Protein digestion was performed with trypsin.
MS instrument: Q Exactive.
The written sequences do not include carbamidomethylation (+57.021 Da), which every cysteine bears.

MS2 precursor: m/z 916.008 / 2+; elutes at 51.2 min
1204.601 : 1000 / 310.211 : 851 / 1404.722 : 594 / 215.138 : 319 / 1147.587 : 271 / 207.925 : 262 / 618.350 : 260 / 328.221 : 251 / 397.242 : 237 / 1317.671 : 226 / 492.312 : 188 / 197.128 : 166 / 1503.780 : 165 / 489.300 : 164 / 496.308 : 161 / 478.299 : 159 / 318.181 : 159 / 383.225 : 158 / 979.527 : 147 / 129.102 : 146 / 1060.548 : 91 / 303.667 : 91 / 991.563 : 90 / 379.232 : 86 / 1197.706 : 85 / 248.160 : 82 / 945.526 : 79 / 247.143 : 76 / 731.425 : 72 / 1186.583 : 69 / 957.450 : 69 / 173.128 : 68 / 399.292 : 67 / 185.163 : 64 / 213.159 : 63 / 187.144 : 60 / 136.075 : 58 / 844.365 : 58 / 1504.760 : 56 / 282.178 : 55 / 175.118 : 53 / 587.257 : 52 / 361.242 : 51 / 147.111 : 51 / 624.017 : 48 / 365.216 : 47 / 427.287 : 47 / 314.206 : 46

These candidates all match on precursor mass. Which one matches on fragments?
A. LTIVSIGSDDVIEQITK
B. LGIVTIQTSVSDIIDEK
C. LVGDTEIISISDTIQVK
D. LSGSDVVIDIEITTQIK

Choice A, LTIVSIGSDDVIEQITK. Matched ions (b and y): 16 for A, 1 for B, 2 for C and 2 for D.

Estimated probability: 0.99
Matched peaks: 129.102 (y1-H2O) | 147.111 (y1) | 185.163 (internal IV-CO) | 187.144 (a2) | 197.128 (b2-H2O) | 213.159 (internal IV) | 215.138 (b2) | 248.160 (y2) | 310.211 (b3-H2O) | 314.206 (internal TIV) | 328.221 (b3) | 361.242 (y3) | 399.292 (a4) | 427.287 (b4) | 489.300 (y4) | 496.308 (b5-H2O) | 618.350 (y5) | 731.425 (y6) | 945.526 (y8) | 1060.548 (y9) | 1147.587 (y10) | 1186.583 (y11-H2O) | 1204.601 (y11) | 1317.671 (y12) | 1404.722 (y13) | 1503.780 (y14)